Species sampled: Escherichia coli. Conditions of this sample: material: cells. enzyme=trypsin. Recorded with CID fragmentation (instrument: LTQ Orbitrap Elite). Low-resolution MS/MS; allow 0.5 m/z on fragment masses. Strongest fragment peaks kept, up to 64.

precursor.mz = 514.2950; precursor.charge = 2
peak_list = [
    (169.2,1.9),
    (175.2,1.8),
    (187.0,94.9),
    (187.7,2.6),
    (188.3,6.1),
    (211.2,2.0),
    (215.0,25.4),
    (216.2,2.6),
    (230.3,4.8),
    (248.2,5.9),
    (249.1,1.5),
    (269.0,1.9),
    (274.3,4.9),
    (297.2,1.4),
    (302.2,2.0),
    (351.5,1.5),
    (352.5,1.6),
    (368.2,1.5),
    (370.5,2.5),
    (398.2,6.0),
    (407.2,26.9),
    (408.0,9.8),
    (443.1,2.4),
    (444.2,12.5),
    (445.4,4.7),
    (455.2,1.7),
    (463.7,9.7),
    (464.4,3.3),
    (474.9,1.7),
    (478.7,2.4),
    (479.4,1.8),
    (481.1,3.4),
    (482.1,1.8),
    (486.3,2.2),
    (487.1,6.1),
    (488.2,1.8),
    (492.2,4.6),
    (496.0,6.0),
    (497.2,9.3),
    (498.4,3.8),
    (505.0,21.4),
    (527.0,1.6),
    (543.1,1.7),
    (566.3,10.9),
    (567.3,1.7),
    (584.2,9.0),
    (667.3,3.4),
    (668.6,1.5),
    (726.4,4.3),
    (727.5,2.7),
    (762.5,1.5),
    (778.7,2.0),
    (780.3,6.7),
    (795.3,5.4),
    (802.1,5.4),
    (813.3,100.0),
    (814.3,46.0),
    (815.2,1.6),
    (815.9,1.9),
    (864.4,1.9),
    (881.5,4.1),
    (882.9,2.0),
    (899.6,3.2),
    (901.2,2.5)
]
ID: TLSN[Ammonia-loss]GKPVTK - 0.55
Observed mass: 1026.575 Da
Marked peaks: a2 = 187.0, b2 = 215.0, y2 = 248.2, b3 = 302.2, y8 2+ = 407.2, y4 = 444.2, y4 isotope = 445.4, y9 2+ = 463.7, prec-H2O 2+ = 505.0, b6-H2O = 566.3, b6 = 584.2, y7 = 726.4, b8 = 780.3, y8-H2O = 795.3, y8 = 813.3, y8 isotope = 814.3, b9 = 881.5